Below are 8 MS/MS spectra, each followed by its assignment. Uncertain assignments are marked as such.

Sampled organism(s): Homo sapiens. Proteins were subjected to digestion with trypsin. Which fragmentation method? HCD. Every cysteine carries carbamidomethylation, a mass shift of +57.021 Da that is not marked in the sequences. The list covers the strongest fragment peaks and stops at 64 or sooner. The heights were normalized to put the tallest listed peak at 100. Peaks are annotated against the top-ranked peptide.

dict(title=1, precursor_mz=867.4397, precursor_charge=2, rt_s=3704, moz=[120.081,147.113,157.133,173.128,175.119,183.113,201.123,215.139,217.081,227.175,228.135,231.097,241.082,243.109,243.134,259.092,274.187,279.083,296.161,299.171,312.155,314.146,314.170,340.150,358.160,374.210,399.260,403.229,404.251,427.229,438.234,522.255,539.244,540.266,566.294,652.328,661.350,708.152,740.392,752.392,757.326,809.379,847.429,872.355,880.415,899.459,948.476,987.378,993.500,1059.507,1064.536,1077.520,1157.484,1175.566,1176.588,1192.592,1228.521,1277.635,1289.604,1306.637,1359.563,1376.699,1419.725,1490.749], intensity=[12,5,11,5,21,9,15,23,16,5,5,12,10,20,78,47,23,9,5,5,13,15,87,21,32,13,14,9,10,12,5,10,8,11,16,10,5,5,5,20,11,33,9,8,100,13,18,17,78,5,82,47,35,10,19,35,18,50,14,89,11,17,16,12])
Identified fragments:
y7	880.415
y11	1306.637
b3	314.170
y9	1064.536
b2	243.134
y8	993.500
y10	1192.592
y6	809.379
a2	215.139
y2	274.187
y1	175.119
int(NQ)	243.109
y4	566.294
y12	1419.725
int(NQA)	314.146
y11-NH3	1289.604
int(AINQ)	427.229
y13	1490.749
b6-NH3	652.328
y10-NH3	1175.566
y3	403.229
b3-H2O	296.161
int(AIN)	299.171
int(IN)	228.135
b7	740.392
Matches:
1. IEAINQAIANEYEVR with an M+1 precursor (prob. 0.90)
Monoisotopic mass: 1731.8792 Da
Precursor neutral mass: 1732.865 Da (M+1 peak)

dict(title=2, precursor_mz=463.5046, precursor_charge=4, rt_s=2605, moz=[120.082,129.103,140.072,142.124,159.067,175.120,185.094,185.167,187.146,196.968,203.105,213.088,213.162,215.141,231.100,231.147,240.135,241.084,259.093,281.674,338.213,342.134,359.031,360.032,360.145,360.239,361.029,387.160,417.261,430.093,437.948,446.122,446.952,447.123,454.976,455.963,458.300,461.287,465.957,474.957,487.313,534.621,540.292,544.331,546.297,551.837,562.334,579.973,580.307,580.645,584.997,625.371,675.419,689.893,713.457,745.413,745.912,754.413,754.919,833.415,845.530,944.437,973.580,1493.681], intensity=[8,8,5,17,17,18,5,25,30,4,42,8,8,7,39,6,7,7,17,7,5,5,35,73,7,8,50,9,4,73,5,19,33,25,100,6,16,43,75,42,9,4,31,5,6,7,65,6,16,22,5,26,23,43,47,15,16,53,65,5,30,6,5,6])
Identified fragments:
y13²⁺ 13C	754.919
y5	562.334
y13²⁺	754.413
y4	461.287
y12²⁺	689.893
y8	845.530
a2	187.146
y11²⁺	625.371
y6	675.419
y1	175.120
y13-NH3²⁺	745.912
y13-H2O²⁺	745.413
y9²⁺	487.313
F immonium	120.082
y3	360.239
y5²⁺	281.674
y10²⁺	551.837
b2	215.141
int(TEE)	360.145
y15³⁺	579.973
y14³⁺	546.297
y4²⁺	231.147
y6²⁺	338.213
int(TEE-H2O)	342.134
y5-H2O	544.331
Matches:
1. ITEEEFEKGLLTTGKR (prob. 0.99)
Monoisotopic mass: 1849.9785 Da
Precursor neutral mass: 1849.989 Da

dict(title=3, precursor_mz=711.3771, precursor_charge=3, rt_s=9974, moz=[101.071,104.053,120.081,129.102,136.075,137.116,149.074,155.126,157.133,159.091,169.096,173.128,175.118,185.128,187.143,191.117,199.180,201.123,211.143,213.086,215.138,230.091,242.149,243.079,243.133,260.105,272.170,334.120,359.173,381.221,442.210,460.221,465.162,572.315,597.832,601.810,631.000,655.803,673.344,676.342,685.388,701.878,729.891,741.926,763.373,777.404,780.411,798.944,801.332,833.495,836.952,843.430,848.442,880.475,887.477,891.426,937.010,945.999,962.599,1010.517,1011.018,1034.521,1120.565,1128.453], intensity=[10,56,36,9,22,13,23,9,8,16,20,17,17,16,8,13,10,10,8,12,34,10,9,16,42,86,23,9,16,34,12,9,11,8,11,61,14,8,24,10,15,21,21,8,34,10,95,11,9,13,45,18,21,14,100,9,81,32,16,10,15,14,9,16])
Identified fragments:
y15²⁺	887.477
y13²⁺	780.411
b2	260.105
y16²⁺	937.010
M immonium	104.053
y14²⁺	836.952
int(TI)	215.138
y11²⁺	673.344
y12²⁺	729.891
b15-NH3²⁺	848.442
y1	175.118
int(VT-CO)	173.128
b2-NH3	243.079
b3	359.173
b4-H2O	442.210
int(VT)	201.123
Q immonium	101.071
b4	460.221
int(TI-CO)	187.143
int(PI)	211.143
Matches:
1. MQVTITLTSPIIREENMR (prob. 0.90)
Monoisotopic mass: 2131.1129 Da
Precursor neutral mass: 2131.109 Da

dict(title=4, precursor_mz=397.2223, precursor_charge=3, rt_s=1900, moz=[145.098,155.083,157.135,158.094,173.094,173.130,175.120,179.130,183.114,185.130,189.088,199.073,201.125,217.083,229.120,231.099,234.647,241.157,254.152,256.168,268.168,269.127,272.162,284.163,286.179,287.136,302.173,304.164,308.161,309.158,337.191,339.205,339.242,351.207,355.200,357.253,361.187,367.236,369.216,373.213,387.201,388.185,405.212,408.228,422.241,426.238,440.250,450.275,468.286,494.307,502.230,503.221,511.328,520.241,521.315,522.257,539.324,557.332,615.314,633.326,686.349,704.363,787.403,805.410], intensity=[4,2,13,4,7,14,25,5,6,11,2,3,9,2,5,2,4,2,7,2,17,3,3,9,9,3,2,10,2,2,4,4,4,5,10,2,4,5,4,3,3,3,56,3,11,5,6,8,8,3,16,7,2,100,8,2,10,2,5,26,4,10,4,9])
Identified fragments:
y4	520.241
y3	405.212
y5	633.326
y1	175.120
b3-H2O	268.168
y4-H2O	502.230
int(TV-CO)	173.130
a2	157.135
b2	185.130
b6-H2O	539.324
y2	304.164
y6	704.363
b3	286.179
y7	805.410
int(TV)	201.125
int(TVT-H2O)	284.163
b5-H2O	468.286
int(ATV-H2O)	254.152
int(AT)	173.094
int(TV-H2O)	183.114
int(LD)	229.120
y5-H2O	615.314
b4-H2O	367.236
y7-H2O	787.403
y6-H2O	686.349
y1-NH3	158.094
int(AT-CO)	145.098
int(ATVT)	373.213
int(ATV)	272.162
y2-NH3	287.136
y3-NH3	388.185
int(DT-H2O)	199.073
y3-H2O	387.201
y5-H2O²⁺	308.161
b6	557.332
int(DT-CO)	189.088
int(TVT)	302.173
int(TE)	231.099
int(DT)	217.083
int(AT-H2O)	155.083
Matches:
1. LATVTALDTER (prob. 0.99)
Monoisotopic mass: 1188.6350 Da
Precursor neutral mass: 1188.645 Da

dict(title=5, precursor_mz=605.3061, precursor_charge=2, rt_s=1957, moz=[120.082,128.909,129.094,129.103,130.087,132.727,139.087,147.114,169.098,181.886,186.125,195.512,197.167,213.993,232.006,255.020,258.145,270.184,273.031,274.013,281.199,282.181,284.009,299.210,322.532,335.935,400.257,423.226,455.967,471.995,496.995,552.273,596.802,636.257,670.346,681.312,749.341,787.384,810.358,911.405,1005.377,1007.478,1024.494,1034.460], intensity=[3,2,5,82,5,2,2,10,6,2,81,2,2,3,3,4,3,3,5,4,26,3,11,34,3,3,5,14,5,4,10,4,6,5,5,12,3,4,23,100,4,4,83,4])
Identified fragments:
y7	911.405
y8	1024.494
y1-H2O	129.103
b2	186.125
b3	299.210
b3-H2O	281.199
y6	810.358
y3	423.226
y5	681.312
y1	147.114
precursor-NH3²⁺	596.802
b2-NH3	169.098
b4	400.257
y1-NH3	130.087
b7	787.384
y4	552.273
b3-NH3	282.181
F immonium	120.082
y2-H2O	258.145
Matches:
1. GKITEEEFEK (prob. 0.99)
Monoisotopic mass: 1208.5925 Da
Precursor neutral mass: 1208.598 Da

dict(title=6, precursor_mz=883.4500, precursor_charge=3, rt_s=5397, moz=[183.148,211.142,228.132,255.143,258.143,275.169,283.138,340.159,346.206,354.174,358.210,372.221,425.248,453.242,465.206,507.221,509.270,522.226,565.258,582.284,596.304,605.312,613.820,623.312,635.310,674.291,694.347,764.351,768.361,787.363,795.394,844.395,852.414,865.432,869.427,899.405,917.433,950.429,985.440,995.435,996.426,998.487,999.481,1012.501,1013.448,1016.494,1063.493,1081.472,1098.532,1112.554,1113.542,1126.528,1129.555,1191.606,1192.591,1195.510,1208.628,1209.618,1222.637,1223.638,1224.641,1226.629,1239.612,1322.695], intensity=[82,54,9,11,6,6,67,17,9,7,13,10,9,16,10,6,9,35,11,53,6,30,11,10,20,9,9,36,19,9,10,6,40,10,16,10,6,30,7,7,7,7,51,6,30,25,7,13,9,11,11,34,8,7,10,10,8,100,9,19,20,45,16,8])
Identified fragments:
y11	1209.618
int(IP-CO)	183.148
int(PGQ)	283.138
int(IP)	211.142
int(PGQGLE)	582.284
y9	999.481
y8	852.414
b8-NH3	764.351
b6-NH3	522.226
b9-NH3	950.429
y11²⁺	605.312
b7-NH3	635.310
int(PGQG)	340.159
int(PGQGL)	453.242
b10-NH3	1081.472
int(PIF)	358.210
y10	1112.554
y5	623.312
y7	795.394
y11-NH3	1192.591
b5-NH3	465.206
b12-NH3	1195.510
y3	346.206
y4	509.270
int(GGI)	228.132
y6	694.347
y12	1322.695
y11-H2O	1191.606
b4	354.174
y18²⁺	998.487
y2-NH3	258.143
y11-H2O²⁺	596.304
y2	275.169
Matches:
1. QAPGQGLEWMGGIIPIFGTANYAQK with an M+1 precursor (prob. 0.85)
2. another sequence or form (prob. 0.15)
Monoisotopic mass: 2646.3264 Da
Precursor neutral mass: 2647.328 Da (M+1 peak)

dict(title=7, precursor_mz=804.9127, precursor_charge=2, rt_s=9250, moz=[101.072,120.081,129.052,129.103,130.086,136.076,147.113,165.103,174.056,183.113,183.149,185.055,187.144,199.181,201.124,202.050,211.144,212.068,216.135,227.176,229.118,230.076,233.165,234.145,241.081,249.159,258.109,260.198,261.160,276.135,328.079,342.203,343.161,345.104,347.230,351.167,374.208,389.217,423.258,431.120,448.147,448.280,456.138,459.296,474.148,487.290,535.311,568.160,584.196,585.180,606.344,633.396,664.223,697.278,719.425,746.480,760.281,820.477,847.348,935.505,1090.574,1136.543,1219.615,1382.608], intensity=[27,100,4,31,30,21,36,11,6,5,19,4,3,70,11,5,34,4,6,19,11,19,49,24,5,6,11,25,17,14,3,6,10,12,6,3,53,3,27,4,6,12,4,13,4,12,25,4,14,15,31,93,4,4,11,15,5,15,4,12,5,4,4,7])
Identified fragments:
F immonium	120.081
y5	633.396
int(PLY)	374.208
a2	233.165
y1	147.113
y1-H2O	129.103
y1-NH3	130.086
y3	423.258
y2	260.198
Y immonium	136.076
b2	261.160
y6	746.480
int(DND)	345.104
int(IPLY)	487.290
int(NDI)	343.161
y9	1090.574
int(EDND)	474.148
y10	1219.615
Matches:
1. LFQ[Deamidated]EDNDIPLYLK (prob. 0.80)
2. LFQEDNDIPLYLK with an M+1 precursor (prob. 0.20)
The extra dalton could be deamidation or an isotope peak.
Precursor neutral mass: 1607.811 Da

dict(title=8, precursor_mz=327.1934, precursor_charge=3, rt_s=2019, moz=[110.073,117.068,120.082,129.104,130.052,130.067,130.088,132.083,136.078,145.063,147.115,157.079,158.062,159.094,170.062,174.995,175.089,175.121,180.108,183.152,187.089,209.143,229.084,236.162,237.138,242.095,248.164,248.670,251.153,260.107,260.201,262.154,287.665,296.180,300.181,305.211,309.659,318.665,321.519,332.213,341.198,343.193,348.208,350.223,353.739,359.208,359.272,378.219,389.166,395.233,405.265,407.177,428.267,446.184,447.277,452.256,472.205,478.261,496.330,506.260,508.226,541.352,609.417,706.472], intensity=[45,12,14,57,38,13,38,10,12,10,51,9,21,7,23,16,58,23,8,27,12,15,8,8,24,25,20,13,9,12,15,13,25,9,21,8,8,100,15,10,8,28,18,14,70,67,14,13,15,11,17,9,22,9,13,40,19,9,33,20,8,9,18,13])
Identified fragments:
y6²⁺	353.739
y1-H2O	129.104
y1	147.115
H immonium	110.073
y1-NH3	130.088
y4	496.330
int(PIH)	348.208
y5	609.417
y2	260.201
precursor-NH3³⁺	321.519
y3	359.272
int(IHV)	350.223
y6	706.472
int(PIHV)	447.277
y4²⁺	248.670
y5²⁺	305.211
y6³⁺	236.162
Matches:
1. Q[Deamidated]GSPIHVLK (prob. 0.99)
Monoisotopic mass: 978.5498 Da
Precursor neutral mass: 978.558 Da